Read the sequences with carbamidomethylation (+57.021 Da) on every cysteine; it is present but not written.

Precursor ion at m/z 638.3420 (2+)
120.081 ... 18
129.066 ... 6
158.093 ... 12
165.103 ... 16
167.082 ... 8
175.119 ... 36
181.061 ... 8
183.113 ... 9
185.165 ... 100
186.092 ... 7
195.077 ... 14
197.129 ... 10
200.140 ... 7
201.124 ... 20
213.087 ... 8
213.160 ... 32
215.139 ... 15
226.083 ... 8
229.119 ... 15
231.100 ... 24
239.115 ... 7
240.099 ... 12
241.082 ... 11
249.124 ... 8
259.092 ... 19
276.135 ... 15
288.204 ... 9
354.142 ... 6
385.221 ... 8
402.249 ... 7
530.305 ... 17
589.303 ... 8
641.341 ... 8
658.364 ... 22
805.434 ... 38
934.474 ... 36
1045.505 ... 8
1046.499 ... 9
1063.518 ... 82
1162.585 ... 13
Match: IVEEFQQNLR
Estimated confidence: 99%
PTMs: none; Elemental formula: C56H90N16O18; Error: +5.9 ppm; Protein: Arachidonate 5-lipoxygenase (MGAL_10B037563, A0A8B6EVT8); Precursor neutral mass: 1274.669 Da; Stretches of unproven order: none
Matched peaks: 120.08 Imm-F, 158.09 y1-NH3, 175.12 y1, 185.17 a2, 201.12 internal VE-CO, 213.16 b2, 229.12 internal VE, 231.10 internal EE-CO, 241.08 internal EE-H2O, 259.09 internal EE, 276.14 internal FQ, 288.20 y2, 385.22 y3-NH3, 402.25 y3, 530.31 y4, 641.34 y5-NH3, 658.36 y5, 805.43 y6, 934.47 y7, 1045.51 y8-H2O, 1046.50 y8-NH3, 1063.52 y8, 1162.59 y9

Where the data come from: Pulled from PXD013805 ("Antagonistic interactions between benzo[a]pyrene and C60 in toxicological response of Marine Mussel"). Derived from Mytilus galloprovincialis. The proteins had been digested by trypsin. Note that the instrument was LTQ Orbitrap Velos.